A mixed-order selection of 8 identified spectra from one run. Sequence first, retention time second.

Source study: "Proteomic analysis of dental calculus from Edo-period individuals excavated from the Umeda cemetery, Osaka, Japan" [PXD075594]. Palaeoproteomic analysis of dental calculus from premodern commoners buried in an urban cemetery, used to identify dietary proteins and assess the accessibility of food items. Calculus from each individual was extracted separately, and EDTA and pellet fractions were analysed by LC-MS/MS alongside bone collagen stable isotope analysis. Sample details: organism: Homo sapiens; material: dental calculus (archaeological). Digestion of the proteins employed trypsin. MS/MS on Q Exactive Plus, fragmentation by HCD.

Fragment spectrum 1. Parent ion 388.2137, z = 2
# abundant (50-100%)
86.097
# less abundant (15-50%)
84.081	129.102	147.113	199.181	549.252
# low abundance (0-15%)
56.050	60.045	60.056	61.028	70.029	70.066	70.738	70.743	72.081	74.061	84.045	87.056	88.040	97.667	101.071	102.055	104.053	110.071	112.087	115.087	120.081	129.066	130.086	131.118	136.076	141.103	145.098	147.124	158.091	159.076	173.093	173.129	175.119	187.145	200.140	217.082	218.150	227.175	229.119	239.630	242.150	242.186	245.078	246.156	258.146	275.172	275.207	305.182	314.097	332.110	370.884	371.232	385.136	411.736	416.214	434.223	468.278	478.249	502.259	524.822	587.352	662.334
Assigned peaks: 60.045 -> Imm-S, 84.045 -> Imm-E-H2O, 84.081 -> Imm-K-NH3, 86.097 -> Imm-L/I, 88.040 -> Imm-D, 102.055 -> Imm-E, 129.102 -> y1-H2O+, 130.086 -> y1-NH3+, 147.113 -> y1+, 159.076 -> int(SA), 199.181 -> a2+, 200.140 -> y2-H2O+, 217.082 -> int(ES), 218.150 -> y2+, 227.175 -> b2+, 229.119 -> int(ID), 245.078 -> int(DE), 305.182 -> y3+, 314.097 -> int(DES-H2O), 332.110 -> int(DES), 416.214 -> y4-H2O+, 434.223 -> y4+, 549.252 -> y5+, 662.334 -> y6+
What it could be:
* LIDESAK - 99%
Elution time: 17.3 minutes

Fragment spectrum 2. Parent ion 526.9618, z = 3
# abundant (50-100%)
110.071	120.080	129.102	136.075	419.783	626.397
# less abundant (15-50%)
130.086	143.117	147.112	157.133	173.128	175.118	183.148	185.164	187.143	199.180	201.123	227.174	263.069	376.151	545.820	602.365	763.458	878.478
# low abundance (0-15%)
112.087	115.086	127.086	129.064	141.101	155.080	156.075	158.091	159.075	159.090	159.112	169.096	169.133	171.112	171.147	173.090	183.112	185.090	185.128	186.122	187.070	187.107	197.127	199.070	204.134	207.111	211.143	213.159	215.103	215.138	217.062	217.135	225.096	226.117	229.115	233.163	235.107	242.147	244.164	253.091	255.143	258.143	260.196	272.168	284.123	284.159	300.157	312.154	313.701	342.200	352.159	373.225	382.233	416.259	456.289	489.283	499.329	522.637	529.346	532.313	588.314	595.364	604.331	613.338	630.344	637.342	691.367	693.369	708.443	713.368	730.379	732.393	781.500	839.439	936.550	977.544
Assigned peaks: 110.071 -> Imm-H, 112.087 -> Imm-R-NH3, 158.091 -> y1-NH3+, 175.118 -> y1+, 199.070 -> b2-CH4SO+, 242.147 -> int(VAA), 263.069 -> b2+, 312.154 -> b3-CH4SO+, 313.701 -> y6++, 342.200 -> int(DIL), 352.159 -> int(VDH), 376.151 -> b3+, 382.233 -> y7++, 416.259 -> y4+, 489.283 -> y9++, 529.346 -> y5+, 545.820 -> y10++, 602.365 -> y11++, 626.397 -> y6+, 763.458 -> y7+, 878.478 -> y8+, 977.544 -> y9+
What it could be:
* M(ox)DILLVDHPLVAAR - 99%
Elution time: 92.7 minutes

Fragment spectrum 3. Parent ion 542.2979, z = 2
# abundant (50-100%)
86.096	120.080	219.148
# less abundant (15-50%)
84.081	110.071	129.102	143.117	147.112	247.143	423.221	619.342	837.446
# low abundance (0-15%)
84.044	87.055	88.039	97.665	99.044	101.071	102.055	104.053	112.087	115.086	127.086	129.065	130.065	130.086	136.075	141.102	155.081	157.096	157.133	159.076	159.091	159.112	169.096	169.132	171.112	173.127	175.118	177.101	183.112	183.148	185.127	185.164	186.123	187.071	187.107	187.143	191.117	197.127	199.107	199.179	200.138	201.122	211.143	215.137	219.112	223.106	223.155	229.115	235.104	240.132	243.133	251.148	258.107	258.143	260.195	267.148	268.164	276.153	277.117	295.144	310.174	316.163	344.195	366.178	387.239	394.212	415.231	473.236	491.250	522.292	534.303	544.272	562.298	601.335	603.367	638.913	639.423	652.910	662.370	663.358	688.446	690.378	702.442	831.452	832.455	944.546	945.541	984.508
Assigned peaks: 84.044 -> Imm-E-H2O, 84.081 -> Imm-K-NH3, 102.055 -> Imm-E, 120.080 -> Imm-F, 129.102 -> y1-H2O+, 130.086 -> y1-NH3+, 147.112 -> y1+, 219.148 -> a2+, 247.143 -> b2+, 258.143 -> y2-H2O+, 268.164 -> int(APV), 276.153 -> y2+, 310.174 -> y5++, 316.163 -> int(FAP), 344.195 -> int(PVF), 366.178 -> int(FFA), 394.212 -> b3+, 415.231 -> int(FAPV), 423.221 -> y3+, 473.236 -> int(PVFE), 522.292 -> y4+, 534.303 -> a5+, 562.298 -> b5+, 601.335 -> y5-H2O+, 619.342 -> y5+, 690.378 -> y6+, 837.446 -> y7+, 984.508 -> y8+
What it could be:
* VFFAPVFEK - 99%
Elution time: 100.9 minutes

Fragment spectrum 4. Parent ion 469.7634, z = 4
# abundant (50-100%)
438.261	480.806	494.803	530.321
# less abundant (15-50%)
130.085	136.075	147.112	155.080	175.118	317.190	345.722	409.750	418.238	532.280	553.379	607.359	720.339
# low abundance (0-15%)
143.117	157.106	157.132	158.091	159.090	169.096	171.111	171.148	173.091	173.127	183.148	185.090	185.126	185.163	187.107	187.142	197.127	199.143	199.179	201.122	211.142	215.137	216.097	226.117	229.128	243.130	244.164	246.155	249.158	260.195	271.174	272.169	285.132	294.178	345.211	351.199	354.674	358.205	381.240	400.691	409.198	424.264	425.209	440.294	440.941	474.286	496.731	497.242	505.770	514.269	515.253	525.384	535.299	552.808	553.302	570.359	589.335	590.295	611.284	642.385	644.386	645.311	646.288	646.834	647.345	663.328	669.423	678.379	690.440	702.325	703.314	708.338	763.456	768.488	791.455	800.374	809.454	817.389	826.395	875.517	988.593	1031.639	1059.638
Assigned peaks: 143.117 -> int(VA-CO), 155.080 -> int(PG), 157.106 -> y1-H2O+, 157.132 -> int(AI-CO), 158.091 -> y1-NH3+, 169.096 -> int(AP), 171.111 -> int(VA), 173.091 -> int(TA), 175.118 -> y1+, 185.126 -> int(AI), 216.097 -> int(NT), 226.117 -> int(APG), 229.128 -> y2-NH3+, 246.155 -> y2+, 317.190 -> y3+, 345.722 -> b6++, 381.240 -> b7++, 400.691 -> y8-NH3++, 409.198 -> y8++, 409.750 -> b8++, 418.238 -> y4+, 438.261 -> b9++, 440.294 -> b4+, 494.803 -> b10++, 514.269 -> y5-H2O+, 515.253 -> y5-NH3+, 525.384 -> a5+, 530.321 -> b11++, 532.280 -> y5+, 553.379 -> b5+, 607.359 -> b13++, 645.311 -> y6-H2O+, 646.288 -> y6-NH3+, 663.328 -> y6+, 690.440 -> b6+, 702.325 -> y7-H2O+, 703.314 -> y7-NH3+, 720.339 -> y7+, 800.374 -> y8-NH3+, 817.389 -> y8+, 875.517 -> b9+, 988.593 -> b10+, 1031.639 -> a11+, 1059.638 -> b11+
What it could be:
* RVAIIHAGGLAPGMNTAAR - 99%
Elution time: 62.4 minutes

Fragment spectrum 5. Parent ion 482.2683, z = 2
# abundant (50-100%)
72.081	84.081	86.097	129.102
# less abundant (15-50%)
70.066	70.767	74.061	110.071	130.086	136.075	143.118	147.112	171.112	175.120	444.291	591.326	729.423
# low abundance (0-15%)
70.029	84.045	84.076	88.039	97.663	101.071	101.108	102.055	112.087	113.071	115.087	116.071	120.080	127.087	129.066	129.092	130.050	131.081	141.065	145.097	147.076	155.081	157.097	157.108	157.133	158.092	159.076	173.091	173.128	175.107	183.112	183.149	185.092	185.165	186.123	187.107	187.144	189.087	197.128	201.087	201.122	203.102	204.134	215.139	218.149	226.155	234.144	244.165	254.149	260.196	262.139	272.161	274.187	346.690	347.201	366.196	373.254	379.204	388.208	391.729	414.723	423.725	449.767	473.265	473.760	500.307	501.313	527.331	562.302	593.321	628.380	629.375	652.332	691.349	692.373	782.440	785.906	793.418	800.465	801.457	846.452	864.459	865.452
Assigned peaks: 72.081 -> Imm-V, 74.061 -> Imm-T, 112.087 -> Imm-R-NH3, 143.118 -> a2+, 157.108 -> y1-H2O+, 158.092 -> y1-NH3+, 171.112 -> b2+, 175.120 -> y1+, 244.165 -> a3+, 254.149 -> b3-H2O+, 272.161 -> b3+, 274.187 -> y2+, 346.690 -> y6++, 373.254 -> y3+, 388.208 -> y7-H2O++, 423.725 -> y8-H2O++, 444.291 -> y4+, 473.265 -> p-H2O++, 473.760 -> p-NH3++, 527.331 -> y5-CH4SO+, 591.326 -> y5+, 628.380 -> y6-CH4SO+, 692.373 -> y6+, 729.423 -> y7-CH4SO+, 793.418 -> y7+, 800.465 -> y8-CH4SO+, 846.452 -> y8-H2O+, 864.459 -> y8+
What it could be:
* VATTM(ox)AVVR - 99%
Elution time: 25.7 minutes

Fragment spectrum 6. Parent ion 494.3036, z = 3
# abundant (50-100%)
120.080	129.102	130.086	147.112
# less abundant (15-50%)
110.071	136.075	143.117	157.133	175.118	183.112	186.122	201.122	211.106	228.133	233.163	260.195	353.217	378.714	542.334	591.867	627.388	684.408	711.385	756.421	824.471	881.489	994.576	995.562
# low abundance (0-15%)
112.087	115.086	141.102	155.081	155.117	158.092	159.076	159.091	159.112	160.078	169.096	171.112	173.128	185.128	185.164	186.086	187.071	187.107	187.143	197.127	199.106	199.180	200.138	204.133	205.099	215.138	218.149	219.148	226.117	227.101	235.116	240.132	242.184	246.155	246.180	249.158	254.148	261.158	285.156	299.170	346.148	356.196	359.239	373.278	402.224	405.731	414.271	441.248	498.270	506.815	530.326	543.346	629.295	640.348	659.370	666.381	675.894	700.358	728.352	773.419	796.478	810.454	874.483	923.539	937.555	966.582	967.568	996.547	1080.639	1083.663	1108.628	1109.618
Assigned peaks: 112.087 -> Imm-R-NH3, 129.102 -> y1-H2O+, 130.086 -> y1-NH3+, 147.112 -> y1+, 187.143 -> y3++, 200.138 -> a2+, 211.106 -> b2-NH3+, 228.133 -> b2+, 242.184 -> y2-H2O+, 260.195 -> y2+, 285.156 -> int(NAV), 299.170 -> b3+, 373.278 -> y3+, 506.815 -> y9++, 542.334 -> y10++, 591.867 -> y11++, 627.388 -> y12++, 675.894 -> y13-NH3++, 684.408 -> y13++, 1083.663 -> y10+, 1108.628 -> b11+
What it could be:
* LNAVAQRVGQAIIK - 99%
Elution time: 69.9 minutes

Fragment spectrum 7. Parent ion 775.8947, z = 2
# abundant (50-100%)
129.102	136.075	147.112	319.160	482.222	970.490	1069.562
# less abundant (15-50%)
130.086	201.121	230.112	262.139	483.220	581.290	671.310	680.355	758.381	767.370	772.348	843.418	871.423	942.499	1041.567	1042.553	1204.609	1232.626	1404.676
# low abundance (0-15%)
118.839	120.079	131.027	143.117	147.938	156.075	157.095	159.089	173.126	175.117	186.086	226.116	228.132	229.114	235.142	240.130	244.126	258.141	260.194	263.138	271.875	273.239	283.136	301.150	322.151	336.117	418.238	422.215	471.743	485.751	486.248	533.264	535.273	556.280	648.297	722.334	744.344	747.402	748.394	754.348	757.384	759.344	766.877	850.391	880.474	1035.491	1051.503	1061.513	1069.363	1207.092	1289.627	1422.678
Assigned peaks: 129.102 -> y1-H2O+, 130.086 -> y1-NH3+, 136.075 -> Imm-Y, 143.117 -> a2+, 147.112 -> y1+, 173.126 -> int(TV-CO), 201.121 -> int(TV), 228.132 -> int(IN), 235.142 -> int(VY-CO), 244.126 -> y2-H2O+, 262.139 -> y2+, 263.138 -> int(VY), 301.150 -> y3-H2O+, 319.160 -> y3+, 336.117 -> int(YGD), 482.222 -> y4+, 485.751 -> b9++, 486.248 -> b9++ isotope, 556.280 -> b5+, 581.290 -> y5+, 671.310 -> b6+, 680.355 -> y6+, 754.348 -> b7-H2O+, 766.877 -> p-H2O++, 767.370 -> p-NH3++, 772.348 -> b7+, 871.423 -> b8+, 880.474 -> y8+, 942.499 -> a9+, 970.490 -> b9+, 1041.567 -> a10+, 1069.562 -> b10+, 1232.626 -> b11+, 1289.627 -> b12+, 1404.676 -> b13+
What it could be:
* GINRDDTVVVYGDK - 99%
Elution time: 45.9 minutes

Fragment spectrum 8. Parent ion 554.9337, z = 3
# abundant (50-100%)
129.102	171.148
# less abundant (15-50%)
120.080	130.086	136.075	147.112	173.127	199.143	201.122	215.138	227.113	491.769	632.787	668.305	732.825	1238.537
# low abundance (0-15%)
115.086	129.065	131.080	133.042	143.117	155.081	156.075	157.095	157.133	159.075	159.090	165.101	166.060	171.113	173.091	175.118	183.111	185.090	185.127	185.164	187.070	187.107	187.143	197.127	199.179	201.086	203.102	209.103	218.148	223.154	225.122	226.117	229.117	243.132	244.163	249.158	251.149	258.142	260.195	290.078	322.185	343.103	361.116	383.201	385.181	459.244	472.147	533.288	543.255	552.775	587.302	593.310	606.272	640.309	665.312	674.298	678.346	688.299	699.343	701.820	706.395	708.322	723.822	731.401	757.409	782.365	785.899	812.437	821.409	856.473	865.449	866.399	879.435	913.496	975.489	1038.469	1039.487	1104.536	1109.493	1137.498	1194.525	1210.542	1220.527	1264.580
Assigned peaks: 133.042 -> Imm-C(cam), 136.075 -> Imm-Y, 171.148 -> a2+, 199.143 -> b2+, 209.103 -> y2-H2O+, 227.113 -> y2+, 343.103 -> int(EAC(cam)-H2O), 361.116 -> int(EAC(cam)), 385.181 -> y4+, 543.255 -> y6+, 552.775 -> y10++, 632.787 -> y11++, 668.305 -> y12++, 688.299 -> b6+, 699.343 -> y7+, 723.822 -> y13-H2O++, 732.825 -> y13++, 782.365 -> y14++, 812.437 -> y8+, 975.489 -> y9+, 1104.536 -> y10+, 1264.580 -> y11+
What it could be:
* VVEAC(cam)EYLRSAGTHA - 99%
Elution time: 61.2 minutes